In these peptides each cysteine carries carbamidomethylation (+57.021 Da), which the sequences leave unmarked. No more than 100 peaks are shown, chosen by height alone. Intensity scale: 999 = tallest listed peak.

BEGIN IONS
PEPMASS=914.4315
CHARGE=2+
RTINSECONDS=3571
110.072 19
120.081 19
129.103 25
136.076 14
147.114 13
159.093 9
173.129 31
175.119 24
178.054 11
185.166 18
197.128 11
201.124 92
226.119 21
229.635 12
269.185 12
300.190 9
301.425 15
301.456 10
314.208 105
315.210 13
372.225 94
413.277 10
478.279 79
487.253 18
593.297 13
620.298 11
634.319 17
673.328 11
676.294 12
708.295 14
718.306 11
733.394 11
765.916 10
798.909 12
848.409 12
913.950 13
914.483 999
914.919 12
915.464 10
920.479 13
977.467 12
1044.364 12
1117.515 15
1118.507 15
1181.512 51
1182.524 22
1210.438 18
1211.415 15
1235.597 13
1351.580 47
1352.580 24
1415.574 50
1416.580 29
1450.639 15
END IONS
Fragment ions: immonium F 120.08, y1-H2O 129.10, y1 147.11, a2 173.13, b2 201.12, internal PQ 226.12, internal LVS 300.19, b3 314.21, b3+i 315.21, y3 372.23, b4 413.28, y4 487.25, y5 634.32, y12-CH4SO²⁺ 676.29, y12²⁺ 708.30, y6 733.39, y7 848.41, y8 977.47, y10-CH4SO 1117.52, y10 1181.51, y10+i 1182.52, y12-CH4SO 1351.58, y12-CH4SO+i 1352.58, y12 1415.57, y12+i 1416.58
Peptide: SLLVSM[Oxidation]GM[Oxidation]EDVFDPQK
Match confidence: confident, 99%
Elemental formula: C78H126N18O28S2
Calculated mass: 1826.8430 Da
Precursor error: +3.0 ppm
Matched intensity: 35%
Bonds covered: 11 of 15
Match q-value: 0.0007
Precursor neutral mass: 1826.848 Da
Stretches of unproven order: S1-L2, S5-M6, G7-M8, P14-Q15

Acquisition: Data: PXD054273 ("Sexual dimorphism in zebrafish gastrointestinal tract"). Organism: Danio rerio. The proteins underwent trypsin digestion. The spectra come from Q Exactive HF, and fragmentation was by HCD.